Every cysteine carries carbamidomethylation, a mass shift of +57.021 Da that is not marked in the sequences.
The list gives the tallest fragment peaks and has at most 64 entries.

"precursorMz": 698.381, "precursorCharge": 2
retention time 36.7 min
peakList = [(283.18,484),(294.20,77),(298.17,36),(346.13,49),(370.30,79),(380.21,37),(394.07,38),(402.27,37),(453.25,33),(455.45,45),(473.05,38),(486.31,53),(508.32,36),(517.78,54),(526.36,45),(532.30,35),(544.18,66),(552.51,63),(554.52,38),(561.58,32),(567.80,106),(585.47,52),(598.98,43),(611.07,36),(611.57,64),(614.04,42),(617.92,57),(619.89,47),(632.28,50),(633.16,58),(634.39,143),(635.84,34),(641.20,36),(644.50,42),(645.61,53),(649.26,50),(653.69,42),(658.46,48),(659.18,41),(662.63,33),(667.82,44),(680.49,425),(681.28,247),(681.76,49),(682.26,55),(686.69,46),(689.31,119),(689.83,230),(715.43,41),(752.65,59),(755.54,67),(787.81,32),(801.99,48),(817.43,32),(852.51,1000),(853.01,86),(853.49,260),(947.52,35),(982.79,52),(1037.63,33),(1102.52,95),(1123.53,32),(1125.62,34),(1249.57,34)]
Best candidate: SSSPGKPPPPAVFK
Assignment confidence: secure
Modifications: none; Chemical formula: C65H102N16O18; Theoretical neutral mass: 1394.7558 Da; Share of listed intensity explained: 30%; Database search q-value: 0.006; Neutral mass: 1394.747 Da
Fragment assignments:
ion	m/z
y2	294.20
b6-H2O	526.36
y11++	567.80
y6	658.46
p-H2O++	689.31
y7	755.54
b9-H2O	817.43
y8	852.51
y10	1037.63
b12	1102.52
b13	1249.57

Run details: Source organism: Prymnesium parvum. The sample: strain: 12B1; material: lyophilized cell pellet; extract: tryptic peptides (urea/SDS lysate). Peptides were produced with trypsin as the protease. The spectra come from Orbitrap Fusion, and fragmentation was by CID. MS2 resolution: low (0.5 m/z tolerance).